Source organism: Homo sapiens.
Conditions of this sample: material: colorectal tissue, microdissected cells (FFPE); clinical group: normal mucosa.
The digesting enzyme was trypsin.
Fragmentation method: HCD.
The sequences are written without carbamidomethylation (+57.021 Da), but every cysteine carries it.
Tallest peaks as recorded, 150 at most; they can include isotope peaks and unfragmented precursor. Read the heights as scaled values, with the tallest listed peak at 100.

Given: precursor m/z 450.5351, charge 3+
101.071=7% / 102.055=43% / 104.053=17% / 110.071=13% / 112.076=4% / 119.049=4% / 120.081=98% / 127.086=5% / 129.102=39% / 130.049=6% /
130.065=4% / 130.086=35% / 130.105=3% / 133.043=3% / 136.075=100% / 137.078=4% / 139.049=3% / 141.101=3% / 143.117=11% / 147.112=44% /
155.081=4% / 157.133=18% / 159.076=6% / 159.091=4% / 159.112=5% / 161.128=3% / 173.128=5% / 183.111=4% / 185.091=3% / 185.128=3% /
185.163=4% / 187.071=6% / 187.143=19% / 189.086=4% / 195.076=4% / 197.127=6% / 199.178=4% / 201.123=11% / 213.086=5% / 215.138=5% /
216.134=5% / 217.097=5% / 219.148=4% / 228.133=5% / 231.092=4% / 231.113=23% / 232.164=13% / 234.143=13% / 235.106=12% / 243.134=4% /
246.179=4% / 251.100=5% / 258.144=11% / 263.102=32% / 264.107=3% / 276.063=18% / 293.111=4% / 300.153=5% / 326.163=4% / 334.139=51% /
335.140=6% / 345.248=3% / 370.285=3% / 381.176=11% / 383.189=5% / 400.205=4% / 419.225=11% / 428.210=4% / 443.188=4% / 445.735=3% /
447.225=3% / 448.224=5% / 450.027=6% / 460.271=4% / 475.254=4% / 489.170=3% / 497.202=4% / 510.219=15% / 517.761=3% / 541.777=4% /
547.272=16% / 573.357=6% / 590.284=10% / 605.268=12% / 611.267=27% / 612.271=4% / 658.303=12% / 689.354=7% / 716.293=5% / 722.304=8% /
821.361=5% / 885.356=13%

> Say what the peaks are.
y1 = 147.112, y2 = 234.143, y3 = 381.176, y4 = 510.219, y5 = 611.267, b2 = 263.102, b3 = 334.139, b4 = 447.225, y1-H2O = 129.102, y1-NH3 = 130.086, y2-H2O = 216.134, y5-CH4SO = 547.272, y6-H2O = 722.304, y7-H2O = 885.356, y7-H2O²⁺ = 443.188, a2 = 235.106, a4 = 419.225, AI-CO internal = 157.133, DA-CO internal = 159.076, AI internal = 185.128, DA internal = 187.071, YE internal = 293.111, DAI internal = 300.153, imm(E) = 102.055, imm(M) = 104.053, imm(F) = 120.081, imm(Y) = 136.075, imm(Y) M+1 = 137.078, b2 M+1 = 264.107, b3 M+1 = 335.140, y5 M+1 = 612.271

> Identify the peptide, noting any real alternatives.
1) FDAIYETEM(+15.99)SK - confident, 99%